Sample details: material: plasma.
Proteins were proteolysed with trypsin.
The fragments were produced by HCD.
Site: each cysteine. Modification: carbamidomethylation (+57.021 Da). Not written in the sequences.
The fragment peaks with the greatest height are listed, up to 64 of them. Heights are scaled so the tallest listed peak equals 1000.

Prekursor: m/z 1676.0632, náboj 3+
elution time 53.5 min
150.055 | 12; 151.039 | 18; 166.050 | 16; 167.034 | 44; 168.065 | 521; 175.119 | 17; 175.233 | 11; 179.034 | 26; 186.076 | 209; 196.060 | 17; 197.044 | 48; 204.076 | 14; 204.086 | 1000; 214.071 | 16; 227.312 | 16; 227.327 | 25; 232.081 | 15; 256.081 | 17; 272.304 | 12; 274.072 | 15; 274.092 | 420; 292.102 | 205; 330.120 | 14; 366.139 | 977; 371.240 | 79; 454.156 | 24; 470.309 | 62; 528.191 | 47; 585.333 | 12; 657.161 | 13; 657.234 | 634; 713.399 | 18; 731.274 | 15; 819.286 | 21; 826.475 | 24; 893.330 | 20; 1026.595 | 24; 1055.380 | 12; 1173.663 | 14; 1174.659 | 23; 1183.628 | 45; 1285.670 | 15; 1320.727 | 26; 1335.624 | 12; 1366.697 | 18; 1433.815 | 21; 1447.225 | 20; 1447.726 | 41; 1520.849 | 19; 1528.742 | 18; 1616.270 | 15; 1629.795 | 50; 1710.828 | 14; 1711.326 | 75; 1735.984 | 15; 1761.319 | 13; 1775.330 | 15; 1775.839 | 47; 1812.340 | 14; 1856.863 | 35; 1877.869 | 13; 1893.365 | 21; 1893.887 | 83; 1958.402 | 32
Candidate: VSN(+2861.00)QTLSLFFTVLQDVPVR at M+2, fairly confident
Chemical formula: C208H335N33O108; Calculated mass: 5023.1736 Da; Share of listed intensity explained: 83%; Backbone bonds with an ion: 11 of 18; Measured neutral mass: 5025.168 Da (M+2 peak)
Ion assignments:
ox HexNAc-2H2O 168.065
y_1 175.119
ox HexNAc-H2O 186.076
ox HexNAc 204.086
ox NeuAc-H2O 274.092
ox NeuAc 292.102
ox HexHexNAc 366.139
y_3 371.240
y_4 470.309
ox Hex2HexNAc 528.191
y_5 585.333
ox HexHexNAcNeuAc 657.234
y_6 713.399
y_7 826.475
y_9 1026.595
y_10 1173.663
y_10+i 1174.659
Y1^2 1183.628
y_11 1320.727
y_12 1433.815
Y4^2 1447.225
Y4^2+i 1447.726
y_13 1520.849